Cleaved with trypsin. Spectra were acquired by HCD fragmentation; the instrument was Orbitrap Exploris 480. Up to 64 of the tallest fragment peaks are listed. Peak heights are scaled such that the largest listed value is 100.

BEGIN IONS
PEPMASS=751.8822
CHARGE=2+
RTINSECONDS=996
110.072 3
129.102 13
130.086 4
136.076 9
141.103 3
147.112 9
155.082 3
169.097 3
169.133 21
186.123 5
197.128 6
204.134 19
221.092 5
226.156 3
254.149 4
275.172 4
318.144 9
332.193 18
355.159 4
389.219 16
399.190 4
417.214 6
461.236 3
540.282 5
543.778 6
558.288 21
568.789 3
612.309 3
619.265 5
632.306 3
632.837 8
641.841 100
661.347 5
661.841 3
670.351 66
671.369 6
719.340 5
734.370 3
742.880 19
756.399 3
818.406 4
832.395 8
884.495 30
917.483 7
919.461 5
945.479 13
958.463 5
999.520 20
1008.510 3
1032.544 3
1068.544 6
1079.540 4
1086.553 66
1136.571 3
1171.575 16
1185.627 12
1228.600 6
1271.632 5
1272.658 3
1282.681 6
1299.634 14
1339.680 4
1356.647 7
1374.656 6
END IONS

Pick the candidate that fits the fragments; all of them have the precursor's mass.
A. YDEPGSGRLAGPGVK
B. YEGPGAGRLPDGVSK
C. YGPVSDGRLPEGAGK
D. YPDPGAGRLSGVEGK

(C)

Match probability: 0.99
Peaks accounted for:
129.102,y1-H2O
130.086,y1-NH3
136.076,immonium Y
147.112,y1
155.082,int. GP
169.133,int. PV-CO
186.123,y2-H2O
197.128,int. PV
204.134,y2
221.092,b2
254.149,int. GPV
275.172,y3
318.144,b3
332.193,y4
355.159,int. PEGA
389.219,a4
399.190,int. PVSD
417.214,b4
461.236,y5
540.282,y6-H2O
543.778,y11^2
558.288,y6
612.309,int. PVSDGR
632.837,y13-H2O^2
641.841,y13^2
661.347,y14-H2O^2
661.841,y14-NH3^2
670.351,y14^2
671.369,y7
742.880,p-H2O^2
832.395,b8
884.495,y9
917.483,a9
945.479,b9
999.520,y10
1068.544,y11-H2O
1086.553,y11
1171.575,b11
1185.627,y12
1228.600,b12
1271.632,a13
1282.681,y13
1299.634,b13
1356.647,b14